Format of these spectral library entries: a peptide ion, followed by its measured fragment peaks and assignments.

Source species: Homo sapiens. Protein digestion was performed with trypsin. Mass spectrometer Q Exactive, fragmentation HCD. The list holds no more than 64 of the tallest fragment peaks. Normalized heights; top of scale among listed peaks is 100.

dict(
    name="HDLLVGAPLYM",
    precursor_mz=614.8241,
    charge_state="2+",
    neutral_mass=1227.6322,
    mz_values=[86.097, 87.056, 91.055, 101.071, 102.055, 104.053, 110.072, 119.050, 120.081, 129.066, 129.102, 130.065, 130.086, 136.076, 143.118, 147.113, 150.058, 157.134, 159.092, 166.086, 169.134, 171.113, 173.129, 175.119, 183.149, 185.092, 185.130, 185.165, 187.108, 187.144, 197.129, 199.181, 201.124, 211.144, 213.160, 215.139, 225.124, 229.118, 233.165, 243.134, 249.160, 253.093, 277.155, 310.213, 313.122, 348.165, 353.696, 366.177, 374.207, 437.758, 451.266, 452.217, 479.263, 523.260, 565.306, 578.332, 593.304, 607.322, 635.354, 678.388, 706.390, 810.511, 874.509, 916.526],
    intensity_values=[85, 4, 5, 7, 9, 8, 22, 4, 43, 3, 12, 3, 5, 100, 3, 8, 11, 4, 8, 3, 13, 3, 5, 11, 14, 4, 3, 5, 4, 6, 10, 6, 6, 12, 4, 21, 4, 4, 4, 17, 7, 6, 4, 5, 18, 3, 4, 9, 3, 4, 3, 6, 8, 4, 5, 7, 3, 3, 9, 11, 34, 9, 8, 8],
    assignment=["imm L/I", "", "", "int GA-28", "", "imm M", "imm H", "", "", "int GA", "", "", "", "imm Y", "", "", "y1", "", "", "", "", "", "", "", "int PL-28", "", "", "int LV-28", "", "", "", "", "int DL-28", "int PL", "int LV", "", "", "int DL", "", "", "int LY-28", "b2", "int LY", "", "y2", "b3-18", "b7^2", "b3", "int PLY", "", "a4", "", "b4", "y4", "", "b5", "", "", "b6", "", "b7", "", "", "b9"]
)
Confidence in the match: 0.99

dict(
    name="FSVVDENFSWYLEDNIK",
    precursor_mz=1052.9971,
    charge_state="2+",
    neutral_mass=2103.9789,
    mz_values=[147.113, 157.097, 159.092, 159.113, 167.081, 168.066, 171.149, 175.119, 185.093, 187.108, 199.144, 201.124, 204.086, 207.113, 215.103, 215.138, 217.098, 227.102, 228.134, 230.077, 235.107, 245.076, 260.197, 261.159, 262.119, 278.154, 284.124, 286.177, 298.140, 316.166, 332.160, 334.176, 344.145, 359.120, 374.240, 405.253, 431.194, 437.177, 458.188, 472.197, 489.268, 502.265, 506.185, 530.258, 560.236, 600.303, 605.254, 618.312, 731.398, 866.430, 894.460, 1021.456, 1054.603, 1080.538, 1163.608, 1167.570, 1314.638, 1428.682, 1540.718, 1557.727, 1655.740, 1672.755, 1674.729, 1771.816],
    intensity_values=[29, 8, 18, 10, 10, 11, 14, 12, 10, 14, 7, 9, 14, 25, 13, 8, 40, 13, 7, 9, 48, 16, 8, 8, 7, 10, 17, 8, 9, 100, 7, 30, 8, 18, 26, 9, 7, 8, 8, 8, 39, 7, 9, 7, 10, 8, 7, 46, 52, 8, 60, 7, 8, 37, 12, 61, 26, 24, 8, 17, 8, 49, 10, 18],
    assignment=["y1", "", "imm W", "int SV-28", "", "", "int VV-28", "", "", "int SV", "int VV", "", "", "a2", "int VD", "", "b2-18", "", "int NI", "int DN", "b2", "int DE", "y2", "", "int NF", "", "", "int SVV", "", "b3-18", "", "b3", "int VDE", "int DEN", "y3", "", "", "", "int VDEN", "", "y4", "", "", "b5-18", "", "y5-18", "", "y5", "y6", "", "y7", "", "", "y8", "", "y9", "y10", "y11", "", "y12", "y13-17", "y13", "", "y14"]
)
Confidence in the match: 0.99

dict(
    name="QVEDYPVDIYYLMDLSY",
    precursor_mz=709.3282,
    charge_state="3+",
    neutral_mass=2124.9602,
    mz_values=[147.113, 155.118, 157.097, 159.092, 165.055, 169.133, 173.128, 175.119, 182.081, 183.113, 199.181, 200.103, 200.139, 201.124, 214.119, 215.139, 223.107, 226.118, 228.134, 229.117, 245.077, 246.156, 247.075, 249.160, 260.197, 265.118, 269.113, 277.155, 299.139, 312.155, 327.134, 341.218, 343.175, 360.158, 371.170, 392.183, 440.216, 454.192, 455.179, 460.296, 472.204, 500.213, 523.217, 561.336, 607.266, 617.257, 618.241, 635.268, 636.263, 674.421, 711.370, 741.352, 787.507, 789.477, 884.481, 915.564, 928.396, 936.541, 946.409, 981.561, 1044.610, 1049.627, 1059.497, 1165.695],
    intensity_values=[27, 17, 22, 99, 54, 14, 18, 24, 100, 40, 17, 12, 95, 39, 21, 17, 18, 15, 48, 18, 13, 14, 15, 26, 17, 17, 57, 25, 16, 54, 18, 23, 31, 33, 38, 17, 15, 15, 25, 17, 16, 20, 16, 39, 13, 18, 17, 49, 19, 55, 14, 13, 32, 15, 14, 39, 16, 29, 36, 13, 40, 20, 28, 13],
    assignment=["", "", "", "", "", "", "", "", "y1", "", "", "", "a2", "", "", "", "", "", "b2", "", "", "", "", "", "", "", "y2", "", "", "int PVD", "", "", "", "int LMD", "", "int DIY", "int IYY", "b4-18", "b4-17", "", "b4", "", "", "", "", "b5-18", "b5-17", "b5", "", "", "", "y6", "", "", "", "", "b8-18", "", "b8", "", "", "", "b9", ""]
)
Confidence in the match: 0.99